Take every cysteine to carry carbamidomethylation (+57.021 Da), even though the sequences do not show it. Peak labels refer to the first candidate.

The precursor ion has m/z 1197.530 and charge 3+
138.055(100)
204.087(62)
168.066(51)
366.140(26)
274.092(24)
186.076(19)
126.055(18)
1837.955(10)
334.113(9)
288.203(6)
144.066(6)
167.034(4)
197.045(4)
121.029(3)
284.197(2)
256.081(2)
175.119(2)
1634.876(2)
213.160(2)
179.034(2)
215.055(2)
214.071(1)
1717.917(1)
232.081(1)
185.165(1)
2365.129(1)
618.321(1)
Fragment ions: 175.119 [y1], 288.203 [y2], 618.321 [y5], 213.160 [b2], 284.197 [b3], 185.165 [a2], 138.055 [HexNAc fragment oxonium], 144.066 [HexNAc fragment oxonium], 168.066 [HexNAc-2H2O oxonium], 186.076 [HexNAc-H2O oxonium], 204.087 [HexNAc oxonium], 366.140 [HexHexNAc oxonium], 1634.876 [Y0], 1837.955 [Y1], 2365.129 [Y4]
Candidates:
1. VLAITYLNESQDLR plus an N-glycan near 1956 Da; its composition is open	strong
Precursor neutral mass: 3589.568 Da

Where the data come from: Sample from Equus caballus. Experimental condition: material: synovial fluid; extract: native (no depletion). The proteins underwent trypsin digestion. The mass spectrometer used for acquisition was Q Exactive.